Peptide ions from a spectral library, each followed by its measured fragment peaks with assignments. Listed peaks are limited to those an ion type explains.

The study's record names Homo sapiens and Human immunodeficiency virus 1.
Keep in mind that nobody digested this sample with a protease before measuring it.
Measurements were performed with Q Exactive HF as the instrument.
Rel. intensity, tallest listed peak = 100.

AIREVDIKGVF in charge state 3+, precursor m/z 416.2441
120.081 100 (Imm-F)
157.134 32 (a_2)
166.086 54 (y_1)
185.129 5 (b_2)
285.192 12 (internal KGV)
341.230 4 (b_3)
442.277 6 (a_4)
450.271 16 (y_4)
470.272 17 (b_4)
500.246 13 (internal REVD)
541.346 37 (a_5)
563.355 8 (y_5)
569.340 6 (b_5)
678.381 6 (y_6)
684.367 40 (b_6)
797.450 17 (b_7)
925.546 5 (b_8)
964.556 13 (b_9-H2O)
982.565 17 (b_9)
1053.641 14 (a_10)
1062.594 13 (y_9)
1081.636 9 (b_10)
1175.679 6 (y_10)
Conf.: very high